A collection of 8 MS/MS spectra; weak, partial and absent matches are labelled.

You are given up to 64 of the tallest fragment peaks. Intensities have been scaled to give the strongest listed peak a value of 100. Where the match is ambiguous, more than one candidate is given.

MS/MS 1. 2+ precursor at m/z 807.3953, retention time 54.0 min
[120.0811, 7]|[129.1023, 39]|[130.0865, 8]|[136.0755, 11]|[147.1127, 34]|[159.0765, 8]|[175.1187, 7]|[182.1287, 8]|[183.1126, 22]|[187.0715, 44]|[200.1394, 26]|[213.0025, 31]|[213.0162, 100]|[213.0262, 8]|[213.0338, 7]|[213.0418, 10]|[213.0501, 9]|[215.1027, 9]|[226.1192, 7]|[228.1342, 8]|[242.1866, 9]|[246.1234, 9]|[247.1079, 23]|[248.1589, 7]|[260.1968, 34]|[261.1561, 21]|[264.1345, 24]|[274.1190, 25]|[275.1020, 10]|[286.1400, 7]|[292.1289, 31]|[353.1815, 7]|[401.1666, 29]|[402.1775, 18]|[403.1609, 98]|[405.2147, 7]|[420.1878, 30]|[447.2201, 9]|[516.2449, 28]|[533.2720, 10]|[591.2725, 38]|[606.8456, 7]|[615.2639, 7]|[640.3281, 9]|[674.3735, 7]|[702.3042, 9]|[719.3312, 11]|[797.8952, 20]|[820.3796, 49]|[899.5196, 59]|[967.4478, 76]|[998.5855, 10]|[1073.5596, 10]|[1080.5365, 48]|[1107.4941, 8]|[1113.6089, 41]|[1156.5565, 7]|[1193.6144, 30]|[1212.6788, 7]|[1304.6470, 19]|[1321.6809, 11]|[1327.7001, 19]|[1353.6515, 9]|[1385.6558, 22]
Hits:
- QYQLLFTQGSGENK as its M+1 isotope 90%
What each peak is: 403.16 is b3-NH3, 967.45 is y9, 820.38 is y8, 1080.54 is y10, 187.07 is internal GE, 129.10 is y1-H2O, 591.27 is y6, 147.11 is y1, 292.13 is b2, 1193.61 is y11, 420.19 is b3, 516.24 is b4-NH3, 274.12 is b2-H2O, 264.13 is a2, 261.16 is y2, 797.90 is precursor-H2O^2, 1304.65 is y12-NH3, 402.18 is b3-H2O, 1321.68 is y12, 136.08 is immonium Y, 719.33 is y7, 533.27 is b4, 275.10 is b2-NH3, 447.22 is y4, 702.30 is y7-NH3, 159.08 is internal GE-CO, 130.09 is y1-NH3, 405.21 is internal YQL, 120.08 is immonium F

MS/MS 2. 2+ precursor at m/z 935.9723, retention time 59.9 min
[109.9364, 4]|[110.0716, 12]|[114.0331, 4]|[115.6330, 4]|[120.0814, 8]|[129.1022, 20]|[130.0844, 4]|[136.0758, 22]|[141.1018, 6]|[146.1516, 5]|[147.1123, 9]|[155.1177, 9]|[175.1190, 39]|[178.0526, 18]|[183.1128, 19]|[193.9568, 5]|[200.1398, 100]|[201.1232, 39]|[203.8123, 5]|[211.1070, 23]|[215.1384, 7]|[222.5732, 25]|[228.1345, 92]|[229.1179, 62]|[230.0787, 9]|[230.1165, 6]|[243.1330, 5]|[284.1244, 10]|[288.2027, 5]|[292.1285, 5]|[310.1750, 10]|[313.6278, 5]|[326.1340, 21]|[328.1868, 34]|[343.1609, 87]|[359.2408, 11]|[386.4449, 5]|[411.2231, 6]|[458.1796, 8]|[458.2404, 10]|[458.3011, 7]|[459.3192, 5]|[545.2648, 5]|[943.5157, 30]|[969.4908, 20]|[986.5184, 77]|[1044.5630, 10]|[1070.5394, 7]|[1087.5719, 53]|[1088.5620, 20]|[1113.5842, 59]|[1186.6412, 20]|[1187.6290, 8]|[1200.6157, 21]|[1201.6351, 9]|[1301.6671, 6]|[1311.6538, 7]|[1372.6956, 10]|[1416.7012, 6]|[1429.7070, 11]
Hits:
- NIDINDVTPNC(cam)R(cit)VALR 95%
- NIDINDVTPN(deam)C(cam)RVALR 5%
Positional isomers that this scan does not fully resolve.
What each peak is for the first candidate: 200.14 is a2, 228.13 is b2, 343.16 is b3, 986.52 is y8, 229.12 is internal ID, 1087.57 is y9, 201.12 is internal VT, 175.12 is y1, 211.11 is b2-NH3, 326.13 is b3-NH3, 1186.64 is y10, 969.49 is y8-NH3, 183.11 is internal VT-H2O, 359.24 is y3, 230.08 is internal ND, 1070.54 is y9-NH3, 1301.67 is y11, 288.20 is y2

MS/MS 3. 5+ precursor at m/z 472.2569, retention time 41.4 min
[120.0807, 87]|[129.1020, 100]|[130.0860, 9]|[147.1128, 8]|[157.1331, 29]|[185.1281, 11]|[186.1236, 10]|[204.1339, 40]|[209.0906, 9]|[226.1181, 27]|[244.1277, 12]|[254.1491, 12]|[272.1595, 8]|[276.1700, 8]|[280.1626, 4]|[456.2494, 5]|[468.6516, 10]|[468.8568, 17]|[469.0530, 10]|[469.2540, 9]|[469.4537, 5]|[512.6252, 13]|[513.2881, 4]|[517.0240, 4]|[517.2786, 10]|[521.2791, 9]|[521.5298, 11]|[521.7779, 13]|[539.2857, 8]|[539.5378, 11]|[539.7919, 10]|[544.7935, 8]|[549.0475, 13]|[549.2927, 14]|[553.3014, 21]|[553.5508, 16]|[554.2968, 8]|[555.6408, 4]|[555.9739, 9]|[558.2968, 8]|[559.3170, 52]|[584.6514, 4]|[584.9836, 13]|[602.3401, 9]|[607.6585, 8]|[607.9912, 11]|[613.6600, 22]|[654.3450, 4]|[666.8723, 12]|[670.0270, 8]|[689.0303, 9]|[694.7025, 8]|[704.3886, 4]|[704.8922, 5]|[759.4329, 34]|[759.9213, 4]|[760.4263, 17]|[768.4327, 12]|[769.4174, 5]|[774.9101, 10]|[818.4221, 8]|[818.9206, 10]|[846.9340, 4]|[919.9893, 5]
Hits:
- FKDKSSEEAVREVHRLIEGK 90%
What each peak is: 129.10 is y1-H2O, 120.08 is immonium F, 204.13 is y2, 759.43 is y13-H2O^2, 613.66 is y16^3, 468.86 is precursor-H2O^5 iso1, 512.63 is y13^3, 768.43 is y13^2, 469.05 is precursor-H2O^5 iso2, 468.65 is precursor-H2O^5, 186.12 is y2-H2O, 469.25 is precursor-H2O^5 iso3, 130.09 is y1-NH3, 276.17 is b2, 147.11 is y1, 694.70 is y18^3, 919.99 is y16^2, 555.64 is y14^3, 759.92 is y13-NH3^2, 584.65 is y15^3

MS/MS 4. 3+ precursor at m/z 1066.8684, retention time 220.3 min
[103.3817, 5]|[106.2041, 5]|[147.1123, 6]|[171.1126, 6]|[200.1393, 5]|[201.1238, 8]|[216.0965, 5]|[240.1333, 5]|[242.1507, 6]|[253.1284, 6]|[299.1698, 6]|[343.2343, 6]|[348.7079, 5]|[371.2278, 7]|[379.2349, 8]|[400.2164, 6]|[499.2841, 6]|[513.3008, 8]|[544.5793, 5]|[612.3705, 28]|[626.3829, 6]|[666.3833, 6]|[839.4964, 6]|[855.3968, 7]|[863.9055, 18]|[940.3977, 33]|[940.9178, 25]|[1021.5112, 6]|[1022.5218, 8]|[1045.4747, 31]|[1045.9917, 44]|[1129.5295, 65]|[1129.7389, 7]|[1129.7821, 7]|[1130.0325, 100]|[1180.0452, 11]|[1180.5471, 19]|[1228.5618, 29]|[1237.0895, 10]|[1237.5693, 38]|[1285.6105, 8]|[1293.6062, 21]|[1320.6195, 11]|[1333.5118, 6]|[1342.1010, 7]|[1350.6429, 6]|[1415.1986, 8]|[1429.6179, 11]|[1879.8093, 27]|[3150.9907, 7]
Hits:
- VTGIQLLNTPAPLPTSC(cam)N(deam)PSDMSHGYVTVK 55%
- VTGIQLLNTPAPLPTSC(cam)NPSDMSHGYVTVK as its M+1 isotope 25%
- VTGIQLLN(deam)TPAPLPTSC(cam)NPSDMSHGYVTVK 5%
What each peak is for the first candidate: 1130.03 is y21^2, 1045.99 is y19^2, 1237.57 is y23^2, 1228.56 is y23-H2O^2, 612.37 is b6, 940.92 is y17^2, 1180.55 is y22^2, 1320.62 is y12, 1285.61 is y24-NH3^2, 379.23 is internal PAPL, 201.12 is b2, 1022.52 is y9 iso1, 371.23 is b4, 242.15 is internal IQ, 1021.51 is y9, 343.23 is a4, 299.17 is internal GIQ, 1350.64 is y25^2, 147.11 is y1, 666.38 is y6, 839.50 is b8, 499.28 is b5, 400.22 is internal TGIQ, 171.11 is internal GI, 216.10 is internal NT, 240.13 is b3-H2O

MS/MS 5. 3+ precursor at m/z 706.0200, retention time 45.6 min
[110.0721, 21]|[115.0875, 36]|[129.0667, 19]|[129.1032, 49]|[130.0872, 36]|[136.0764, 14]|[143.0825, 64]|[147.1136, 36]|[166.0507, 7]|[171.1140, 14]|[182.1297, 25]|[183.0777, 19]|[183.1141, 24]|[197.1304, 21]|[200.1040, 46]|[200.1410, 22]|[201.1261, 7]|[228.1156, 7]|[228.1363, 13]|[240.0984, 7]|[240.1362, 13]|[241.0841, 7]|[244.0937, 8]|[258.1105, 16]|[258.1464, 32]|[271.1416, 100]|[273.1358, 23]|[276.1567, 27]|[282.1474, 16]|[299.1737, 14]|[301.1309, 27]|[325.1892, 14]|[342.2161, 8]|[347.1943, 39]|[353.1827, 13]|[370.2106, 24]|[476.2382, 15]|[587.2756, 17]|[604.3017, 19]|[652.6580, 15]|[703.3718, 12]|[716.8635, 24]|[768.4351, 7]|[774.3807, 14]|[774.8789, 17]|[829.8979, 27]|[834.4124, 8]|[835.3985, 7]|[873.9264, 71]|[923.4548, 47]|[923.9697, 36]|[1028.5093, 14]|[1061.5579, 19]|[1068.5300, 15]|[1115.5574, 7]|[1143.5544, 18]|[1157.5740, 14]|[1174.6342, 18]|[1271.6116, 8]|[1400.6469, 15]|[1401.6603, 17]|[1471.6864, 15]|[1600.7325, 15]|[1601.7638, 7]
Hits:
- AAQVAQ(deam)DEEIARLLMAEEK 85%
- none of these 15%
What each peak is: 271.14 is b3, 143.08 is b2, 129.10 is y1-H2O, 147.11 is y1, 115.09 is a2, 130.09 is y1-NH3, 258.15 is y2-H2O, 276.16 is y2, 829.90 is y14-NH3^2, 370.21 is b4, 476.24 is y4, 299.17 is internal AQV, 353.18 is b4-NH3, 342.22 is a4

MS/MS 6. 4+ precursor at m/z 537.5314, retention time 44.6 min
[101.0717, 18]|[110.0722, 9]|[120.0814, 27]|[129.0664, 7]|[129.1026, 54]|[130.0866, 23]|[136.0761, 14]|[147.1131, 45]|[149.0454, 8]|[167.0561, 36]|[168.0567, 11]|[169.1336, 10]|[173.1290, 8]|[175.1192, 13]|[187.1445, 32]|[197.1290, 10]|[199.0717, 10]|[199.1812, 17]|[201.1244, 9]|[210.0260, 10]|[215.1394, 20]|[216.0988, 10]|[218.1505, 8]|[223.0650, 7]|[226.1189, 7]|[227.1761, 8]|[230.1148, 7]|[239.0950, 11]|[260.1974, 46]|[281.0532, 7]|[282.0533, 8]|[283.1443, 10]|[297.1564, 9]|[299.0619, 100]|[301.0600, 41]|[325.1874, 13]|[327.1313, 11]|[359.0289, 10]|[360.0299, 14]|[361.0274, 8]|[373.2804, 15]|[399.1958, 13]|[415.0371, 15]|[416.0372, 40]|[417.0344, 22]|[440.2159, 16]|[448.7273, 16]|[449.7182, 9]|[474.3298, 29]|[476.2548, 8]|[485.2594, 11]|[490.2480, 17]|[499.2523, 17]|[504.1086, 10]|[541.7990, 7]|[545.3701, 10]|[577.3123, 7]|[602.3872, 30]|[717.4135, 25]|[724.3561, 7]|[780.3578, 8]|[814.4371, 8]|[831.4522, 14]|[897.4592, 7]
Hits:
- (carb)-MLVDDIGDVTITNDGATILK 90%
What each peak is: 129.10 is y1-H2O, 260.20 is y2, 147.11 is y1, 187.14 is y3^2, 602.39 is y6, 474.33 is y4, 717.41 is y7, 130.09 is y1-NH3, 373.28 is y3, 831.45 is y8, 545.37 is y5, 814.44 is y8-NH3, 230.11 is internal GAT

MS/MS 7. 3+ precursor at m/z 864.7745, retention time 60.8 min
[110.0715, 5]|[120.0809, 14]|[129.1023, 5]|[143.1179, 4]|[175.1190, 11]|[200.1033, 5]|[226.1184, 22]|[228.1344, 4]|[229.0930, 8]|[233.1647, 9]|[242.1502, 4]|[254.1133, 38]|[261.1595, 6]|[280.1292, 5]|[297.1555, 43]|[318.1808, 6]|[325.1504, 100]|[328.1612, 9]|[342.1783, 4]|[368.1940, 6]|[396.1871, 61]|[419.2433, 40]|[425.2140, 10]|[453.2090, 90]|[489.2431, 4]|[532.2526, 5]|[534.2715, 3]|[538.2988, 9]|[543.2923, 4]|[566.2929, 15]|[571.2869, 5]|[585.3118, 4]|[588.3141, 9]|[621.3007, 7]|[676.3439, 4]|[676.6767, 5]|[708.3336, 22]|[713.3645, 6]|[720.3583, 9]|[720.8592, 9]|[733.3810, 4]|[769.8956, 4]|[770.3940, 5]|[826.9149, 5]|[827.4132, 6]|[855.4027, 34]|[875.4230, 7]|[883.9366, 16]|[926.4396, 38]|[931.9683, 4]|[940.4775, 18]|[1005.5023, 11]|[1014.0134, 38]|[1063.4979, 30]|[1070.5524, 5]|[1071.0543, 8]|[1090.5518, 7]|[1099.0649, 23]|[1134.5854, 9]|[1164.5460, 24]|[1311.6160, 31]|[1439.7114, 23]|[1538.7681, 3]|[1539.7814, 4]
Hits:
- (pyro)-QAAAAGIFLNNVKFTHAFSSDLMR 99%
What each peak is: 325.15 is b4, 453.21 is b6, 396.19 is b5, 297.16 is a4, 419.24 is y3, 254.11 is b3, 1014.01 is y17^2, 926.44 is y8, 855.40 is y7, 1311.62 is y11, 1063.50 is y9, 1164.55 is y10, 1439.71 is y12, 1099.06 is y19^2, 226.12 is a3, 708.33 is y6, 883.94 is y15^2, 566.29 is b7, 120.08 is immonium F, 175.12 is y1, 1005.50 is y17-NH3^2, 425.21 is a6, 720.86 is y12^2 iso1, 1134.59 is y20^2, 538.30 is a7, 328.16 is internal NNV, 720.36 is y12^2, 233.16 is internal IF-CO, 229.09 is internal NN, 1071.05 is y18^2 iso1, 1090.55 is y19-NH3^2, 621.30 is y5, 875.42 is y15-NH3^2, 827.41 is y14^2 iso1, 318.18 is internal GIF, 368.19 is a5, 261.16 is internal IF, 713.36 is b8, 826.91 is y14^2, 1070.55 is y18^2, 110.07 is immonium H, 532.25 is y9^2, 200.10 is internal AAG, 770.39 is y13^2 iso1, 342.18 is internal LNN, 489.24 is internal FLNN, 769.90 is y13^2, 931.97 is y16-NH3^2, 228.13 is internal LN, 1539.78 is y13 iso1, 242.15 is internal AGI, 534.27 is y4, 1538.77 is y13

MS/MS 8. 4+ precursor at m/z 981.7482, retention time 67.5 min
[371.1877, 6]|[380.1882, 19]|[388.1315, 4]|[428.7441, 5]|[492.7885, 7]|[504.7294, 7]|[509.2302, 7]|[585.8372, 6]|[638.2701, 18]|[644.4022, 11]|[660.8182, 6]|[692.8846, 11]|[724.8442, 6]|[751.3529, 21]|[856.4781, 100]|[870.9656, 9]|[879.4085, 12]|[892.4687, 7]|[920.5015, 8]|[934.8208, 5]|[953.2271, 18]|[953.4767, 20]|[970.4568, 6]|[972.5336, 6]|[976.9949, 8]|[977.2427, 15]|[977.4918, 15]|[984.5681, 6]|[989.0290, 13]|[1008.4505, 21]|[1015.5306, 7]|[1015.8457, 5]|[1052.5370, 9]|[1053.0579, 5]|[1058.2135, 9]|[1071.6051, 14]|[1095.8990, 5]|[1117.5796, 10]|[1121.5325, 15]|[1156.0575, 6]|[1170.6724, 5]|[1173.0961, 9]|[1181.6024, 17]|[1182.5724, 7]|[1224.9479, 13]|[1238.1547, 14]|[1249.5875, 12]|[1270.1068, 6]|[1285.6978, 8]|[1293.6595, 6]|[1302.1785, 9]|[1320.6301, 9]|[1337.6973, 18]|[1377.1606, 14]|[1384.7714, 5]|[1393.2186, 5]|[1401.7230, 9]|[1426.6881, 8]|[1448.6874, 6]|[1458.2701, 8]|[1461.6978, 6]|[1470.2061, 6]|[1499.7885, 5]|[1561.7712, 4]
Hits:
- LHEEEIQELQAQIQEQHVQIDVDVSKPDLTAALR as its M+1 isotope 90%
What each peak is: 856.48 is y8, 751.35 is b6, 1008.45 is b8, 953.48 is y33^4 iso1, 380.19 is b3, 1337.70 is y24^2, 638.27 is b5, 953.23 is y33^4, 1181.60 is y21^2, 977.49 is precursor-NH3^4 iso1, 1121.53 is b9, 977.24 is precursor-NH3^4, 1377.16 is b23^2, 1071.61 is y10, 1238.15 is y22^2, 1224.95 is y32^3, 989.03 is y18^2, 879.41 is b7, 1249.59 is b10, 692.88 is y13^2, 644.40 is y6, 1117.58 is y20^2, 1302.18 is y23^2, 1401.72 is y25^2, 1058.21 is y28^3, 1320.63 is b11, 1173.10 is y21-NH3^2, 870.97 is y16^2, 976.99 is precursor-H2O^4, 1285.70 is y12, 920.50 is y17^2, 1458.27 is y26^2, 1426.69 is b24^2, 1015.53 is y27^3, 492.79 is y9^2, 504.73 is b8^2, 509.23 is b4, 1293.66 is y23-NH3^2, 660.82 is b11^2, 585.84 is y11^2, 1448.69 is b12, 984.57 is y9, 1156.06 is b19^2, 371.19 is internal EIQ, 1270.11 is b21^2, 1461.70 is b25-NH3^2, 724.84 is b12^2, 1470.21 is b25^2, 1499.79 is y14, 1095.90 is y29^3, 1170.67 is y11, 1393.22 is y25-NH3^2, 428.74 is y8^2, 1053.06 is y19^2, 1384.77 is y13, 934.82 is y25^3, 1561.77 is b13, 388.13 is internal EEE

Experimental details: This one is from Homo sapiens. Digest: trypsin. The spectra were recorded with HCD fragmentation.